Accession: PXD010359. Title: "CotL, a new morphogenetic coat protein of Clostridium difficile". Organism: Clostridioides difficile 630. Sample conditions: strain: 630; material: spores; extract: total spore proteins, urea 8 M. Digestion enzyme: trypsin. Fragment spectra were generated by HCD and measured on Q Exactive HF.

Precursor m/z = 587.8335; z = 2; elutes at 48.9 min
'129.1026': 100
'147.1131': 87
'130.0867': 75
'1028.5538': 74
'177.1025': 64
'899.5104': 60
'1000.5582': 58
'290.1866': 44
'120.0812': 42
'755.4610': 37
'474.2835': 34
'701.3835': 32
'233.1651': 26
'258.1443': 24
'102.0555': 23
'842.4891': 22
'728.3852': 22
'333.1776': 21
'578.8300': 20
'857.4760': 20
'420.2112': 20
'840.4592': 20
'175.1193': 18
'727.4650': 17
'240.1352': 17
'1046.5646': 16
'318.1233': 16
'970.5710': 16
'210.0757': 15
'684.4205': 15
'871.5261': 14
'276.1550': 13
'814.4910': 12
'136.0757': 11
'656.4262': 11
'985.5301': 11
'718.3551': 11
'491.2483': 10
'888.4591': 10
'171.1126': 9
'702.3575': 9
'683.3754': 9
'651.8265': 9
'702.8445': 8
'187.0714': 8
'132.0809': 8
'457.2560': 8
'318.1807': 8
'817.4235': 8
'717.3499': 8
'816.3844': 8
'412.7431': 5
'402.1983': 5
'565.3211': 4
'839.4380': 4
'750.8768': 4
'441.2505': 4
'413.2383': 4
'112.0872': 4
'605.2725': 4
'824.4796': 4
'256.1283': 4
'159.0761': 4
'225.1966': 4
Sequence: (cam)-FLRPLASGEK
Chance of being right: 0.90
Elemental formula: C53H87N15O15
Precursor error: +1.6 ppm
Matched intensity: 77%
Cleavages seen: 8 of 9
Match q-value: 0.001
Protein match: Butyryl-CoA dehydrogenase (bcd2, Q18AQ1)
Taxon: Clostridioides difficile
Residues whose order the peaks leave open: P4-L5
Peak identities:
| m/z | ion |
|---|---|
| 102.06 | imm E |
| 112.09 | imm R-NH3 |
| 120.08 | imm F |
| 129.10 | y1-H2O |
| 130.09 | y1-NH3 |
| 147.11 | y1 |
| 159.08 | int AS |
| 177.10 | a1 |
| 187.07 | int GE |
| 258.14 | y2-H2O |
| 276.16 | y2 |
| 290.19 | a2 |
| 318.18 | b2 |
| 333.18 | y3 |
| 402.20 | y4-H2O |
| 412.74 | b7-H2O++ |
| 413.24 | b7-NH3++ |
| 420.21 | y4 |
| 441.25 | b8-H2O++ |
| 457.26 | b3-NH3 |
| 474.28 | b3 |
| 491.25 | y5 |
| 578.83 | parent-H2O++ |
| 656.43 | a5 |
| 683.38 | y7-H2O |
| 684.42 | b5 |
| 701.38 | y7 |
| 727.47 | a6 |
| 755.46 | b6 |
| 814.49 | a7 |
| 824.48 | b7-H2O |
| 840.46 | y8-NH3 |
| 842.49 | b7 |
| 899.51 | b8 |
| 970.57 | y9 |
| 1000.56 | a9 |
| 1028.55 | b9 |